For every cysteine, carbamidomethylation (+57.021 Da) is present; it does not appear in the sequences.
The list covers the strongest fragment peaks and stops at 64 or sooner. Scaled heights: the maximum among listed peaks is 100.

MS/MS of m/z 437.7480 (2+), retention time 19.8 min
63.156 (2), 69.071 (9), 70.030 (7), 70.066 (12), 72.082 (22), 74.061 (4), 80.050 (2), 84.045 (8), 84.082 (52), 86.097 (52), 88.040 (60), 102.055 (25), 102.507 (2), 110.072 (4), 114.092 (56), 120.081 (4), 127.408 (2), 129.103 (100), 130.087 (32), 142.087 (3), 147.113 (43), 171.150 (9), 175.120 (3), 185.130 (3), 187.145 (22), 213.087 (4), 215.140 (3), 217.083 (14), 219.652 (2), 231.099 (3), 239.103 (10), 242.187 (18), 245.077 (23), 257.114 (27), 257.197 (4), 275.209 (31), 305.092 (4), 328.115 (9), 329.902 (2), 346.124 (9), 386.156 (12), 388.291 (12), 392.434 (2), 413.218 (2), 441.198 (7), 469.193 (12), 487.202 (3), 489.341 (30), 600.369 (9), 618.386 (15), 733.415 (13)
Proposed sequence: (+27.99)-IDETLKK
Confidence: strong
Could also be: n/a
Calculated mass: 873.4807 Da
Precursor error: +0.8 ppm
Bonds covered: 6 of 6
Observed mass: 873.481 Da
Order not fixed by the main ion series: none
Matched peaks:
  129.103 y1-H2O
  88.040 immonium D
  114.092 a1
  86.097 immonium L/I
  84.082 immonium K-NH3
  147.113 y1
  130.087 y1-NH3
  275.209 y2
  489.341 y4
  257.114 b2
  102.055 immonium E
  245.077 int DE
  187.145 int TL-CO
  242.187 int LK
  618.386 y5
  217.083 int DE-CO
  733.415 y6
  386.156 b3
  469.193 b4-H2O
  388.291 y3
  239.103 b2-H2O
  328.115 int DET-H2O
  346.124 int DET
  600.369 y5-H2O
  84.045 immonium E-H2O
  257.197 y2-H2O
  74.061 immonium T
  213.087 int ET-H2O
  231.099 int ET
  487.202 b4
  142.087 b1
  215.140 int TL

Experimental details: Sample origin: Sordaria macrospora. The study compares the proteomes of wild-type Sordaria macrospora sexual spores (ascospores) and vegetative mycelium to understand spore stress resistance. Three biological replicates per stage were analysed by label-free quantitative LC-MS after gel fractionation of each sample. Conditions of this sample: genotype: wild type; medium: SWG medium. Proteolysis: trypsin. MS/MS on Q Exactive HF, fragmentation by HCD.